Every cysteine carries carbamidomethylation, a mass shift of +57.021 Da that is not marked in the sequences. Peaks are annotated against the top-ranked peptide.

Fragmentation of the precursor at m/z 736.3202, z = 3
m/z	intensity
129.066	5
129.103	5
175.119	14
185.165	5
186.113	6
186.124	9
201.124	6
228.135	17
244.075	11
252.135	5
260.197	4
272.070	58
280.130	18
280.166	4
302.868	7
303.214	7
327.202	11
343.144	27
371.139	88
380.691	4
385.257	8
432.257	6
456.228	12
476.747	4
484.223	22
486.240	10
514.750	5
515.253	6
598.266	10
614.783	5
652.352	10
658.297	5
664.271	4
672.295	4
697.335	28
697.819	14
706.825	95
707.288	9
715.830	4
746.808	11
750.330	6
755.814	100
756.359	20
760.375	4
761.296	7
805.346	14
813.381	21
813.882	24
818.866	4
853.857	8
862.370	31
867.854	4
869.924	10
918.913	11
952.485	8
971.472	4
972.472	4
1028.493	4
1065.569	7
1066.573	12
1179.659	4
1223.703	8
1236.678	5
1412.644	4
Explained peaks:
175.119	y(1)
201.124	int. SL
228.135	int. IN
244.075	a(2)
272.070	b(2)
303.214	y(2)
327.202	int. VIN
343.144	a(3)
371.139	b(3)
432.257	y(3)
456.228	a(4)
484.223	b(4)
598.266	b(5)
614.783	y(10)-H3PO4^2+
652.352	y(5)-H3PO4
658.297	y(11)-H3PO4^2+
697.335	b(6)
706.825	y(12)-H3PO4^2+
707.288	y(11)^2+
746.808	y(12)-H2O^2+
750.330	y(5)
755.814	y(12)^2+
756.359	y(13)-H3PO4^2+
805.346	y(13)^2+
813.381	y(14)-H3PO4^2+
813.882	y(14)-H3PO4^2+ isotope
853.857	y(14)-NH3^2+
862.370	y(14)^2+
869.924	y(15)-H3PO4^2+
918.913	y(15)^2+
1412.644	y(12)-H3PO4
Candidate: [-17.0265]-QCVINVPSLCGMDHT[+79.9663]EKR
Estimated confidence: confident
Alternative assignments: n/a
Molecular formula: C87H144N27O32PS3 | Precursor mass error: +0.8 ppm | Matched intensity: 77% | Observed mass: 2205.939 Da | Order not shown by the fragments: Q1-C2, S8-D13, H14-T15

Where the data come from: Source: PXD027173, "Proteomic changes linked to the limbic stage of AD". Taxonomy: Homo sapiens. The proteins underwent trypsin digestion. Data were collected with HCD fragmentation on Q Exactive HF.